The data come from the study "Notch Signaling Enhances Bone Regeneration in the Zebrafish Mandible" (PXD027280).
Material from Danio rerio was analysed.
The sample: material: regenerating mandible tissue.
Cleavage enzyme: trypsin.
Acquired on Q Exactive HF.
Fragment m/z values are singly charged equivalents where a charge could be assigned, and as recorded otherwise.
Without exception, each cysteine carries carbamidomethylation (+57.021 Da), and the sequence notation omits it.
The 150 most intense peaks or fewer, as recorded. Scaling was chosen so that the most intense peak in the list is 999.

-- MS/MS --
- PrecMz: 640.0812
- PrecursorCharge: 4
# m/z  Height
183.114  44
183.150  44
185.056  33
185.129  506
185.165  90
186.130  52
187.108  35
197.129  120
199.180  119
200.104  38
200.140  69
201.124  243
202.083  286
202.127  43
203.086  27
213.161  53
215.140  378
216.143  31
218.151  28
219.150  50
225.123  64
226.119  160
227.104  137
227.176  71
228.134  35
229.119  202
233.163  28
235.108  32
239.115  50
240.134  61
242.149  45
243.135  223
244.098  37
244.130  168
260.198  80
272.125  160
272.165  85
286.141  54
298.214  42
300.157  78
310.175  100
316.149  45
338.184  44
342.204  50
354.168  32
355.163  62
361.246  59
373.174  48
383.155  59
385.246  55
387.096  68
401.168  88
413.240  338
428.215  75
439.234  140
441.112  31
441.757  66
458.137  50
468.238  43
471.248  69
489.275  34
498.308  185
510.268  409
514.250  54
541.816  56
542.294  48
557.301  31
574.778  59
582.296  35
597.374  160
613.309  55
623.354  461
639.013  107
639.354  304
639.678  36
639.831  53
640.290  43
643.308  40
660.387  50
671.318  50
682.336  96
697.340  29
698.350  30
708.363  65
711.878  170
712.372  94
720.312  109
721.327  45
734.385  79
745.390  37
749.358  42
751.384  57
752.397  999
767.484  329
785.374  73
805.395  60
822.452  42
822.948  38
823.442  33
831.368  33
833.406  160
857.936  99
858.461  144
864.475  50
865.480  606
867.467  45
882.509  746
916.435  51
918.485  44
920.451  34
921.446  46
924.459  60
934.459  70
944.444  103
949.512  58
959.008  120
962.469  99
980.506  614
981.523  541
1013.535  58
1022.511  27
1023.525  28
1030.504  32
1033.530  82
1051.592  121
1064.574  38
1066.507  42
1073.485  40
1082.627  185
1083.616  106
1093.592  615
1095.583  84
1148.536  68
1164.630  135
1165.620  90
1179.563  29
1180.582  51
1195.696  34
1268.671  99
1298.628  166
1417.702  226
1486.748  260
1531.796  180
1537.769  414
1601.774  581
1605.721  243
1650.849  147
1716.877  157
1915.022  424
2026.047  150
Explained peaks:
y2 +LK 260.198
y3 +T 361.246
y4 +H 498.308
y5 +V 597.374
y7 +GL 767.484
y8 +D 882.509
y8^2 441.757
y10 +TV 1082.627
y10^2 541.816
y17 1915.022
b3 +N(+0.98)GV 272.125
b4 +E 401.168
b5 +I 514.250
b19^2 1030.504
y8-17 865.480
y18-18 2026.047
y18-18^2 1013.535
b4-18 383.155
a3 244.130
a4 373.174
int GVE 286.141
int VHT 338.184
int VEI 342.204
int PSDK 428.215
int VEIE 471.248
Best hit: N(+0.98)GVEIEPSDKYEITVDGLVHTLK
Est. probability: 0.95
Molecular formula: C113H181N27O40
Calculated monoisotopic mass: 2556.2959 Da
Error: -0.1 ppm
Share of listed intensity explained: 21%
From protein: Titin isoform X1 (ttn.2, A0AC58GHF7)
Location: 2453-2475
Protein's organism: Danio rerio
Observed mass: 2556.296 Da